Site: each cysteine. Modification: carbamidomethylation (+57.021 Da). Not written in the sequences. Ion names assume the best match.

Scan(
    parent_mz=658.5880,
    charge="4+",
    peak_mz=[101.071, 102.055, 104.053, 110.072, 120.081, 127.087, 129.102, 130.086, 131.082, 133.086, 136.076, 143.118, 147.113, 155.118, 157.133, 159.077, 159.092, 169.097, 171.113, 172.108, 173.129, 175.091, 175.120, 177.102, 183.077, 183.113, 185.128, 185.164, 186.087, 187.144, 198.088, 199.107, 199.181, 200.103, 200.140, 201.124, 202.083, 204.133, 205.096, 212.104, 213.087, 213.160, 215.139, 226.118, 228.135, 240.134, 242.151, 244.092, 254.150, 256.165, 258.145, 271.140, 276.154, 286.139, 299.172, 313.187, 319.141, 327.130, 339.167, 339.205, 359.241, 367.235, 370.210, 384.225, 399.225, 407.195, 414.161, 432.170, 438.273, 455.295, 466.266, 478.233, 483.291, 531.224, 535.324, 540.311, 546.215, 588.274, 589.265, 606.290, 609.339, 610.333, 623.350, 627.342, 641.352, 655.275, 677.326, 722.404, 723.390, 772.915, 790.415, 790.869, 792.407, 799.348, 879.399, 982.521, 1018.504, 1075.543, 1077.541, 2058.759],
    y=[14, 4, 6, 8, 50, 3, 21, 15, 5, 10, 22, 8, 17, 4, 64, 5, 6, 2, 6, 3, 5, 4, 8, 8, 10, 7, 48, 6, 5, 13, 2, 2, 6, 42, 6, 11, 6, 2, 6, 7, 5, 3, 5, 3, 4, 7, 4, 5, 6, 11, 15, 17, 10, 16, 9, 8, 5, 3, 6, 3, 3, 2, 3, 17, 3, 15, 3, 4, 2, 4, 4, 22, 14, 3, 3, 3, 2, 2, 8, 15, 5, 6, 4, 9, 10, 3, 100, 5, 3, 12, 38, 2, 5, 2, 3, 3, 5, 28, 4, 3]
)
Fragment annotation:
147.113  y1 +K
276.154  y2 +E
407.195  y3 +M
478.233  y4 +A
606.290  y5 +Q
677.326  y6 +A
339.167  y6++
790.415  y7 +I
1075.543  y10 +GDL
185.128  b2 +AI
256.165  b3 +A
384.225  b4 +Q
483.291  b5 +V
540.311  b6 +G
627.342  b7 +S
129.102  y1-H2O
130.086  y1-NH3
258.145  y2-H2O
588.274  y5-H2O
589.265  y5-NH3
466.266  b5-NH3
609.339  b7-H2O
157.133  a2
455.295  a5
131.082  internal SA-CO
143.118  internal IG-CO
159.077  internal SA
171.113  internal IG
172.108  internal AQ-CO
173.129  internal SI-CO
183.113  internal SI-H2O
186.087  internal AN
187.144  internal TI-CO
200.103  internal AQ
200.140  internal QV-CO
201.124  internal SI
202.083  internal NS
215.139  internal TI
228.135  internal QV
244.092  internal DQ
271.140  internal AQA
286.139  internal IGD
299.172  internal AQV
313.187  internal IAQ
399.225  internal IGDL
432.170  internal SDQT
101.071  Q immonium
102.055  E immonium
104.053  M immonium
Peptide: AIAQVGSISANSDQTIGDLIAQAMEK (0.99)
Modifications: none | Formula: C110H187N31O41S | Theoretical neutral mass: 2630.3221 Da | Error: +0.3 ppm | Bond coverage: 14 of 25 | Residues whose order the peaks leave open: A1-I2, I8-I16, G17-L19

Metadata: Enzyme: trypsin. Acquisition instrument: Q Exactive. Peaks come from MaxQuant's processed lists, in which most multiply charged fragments are given as 1+.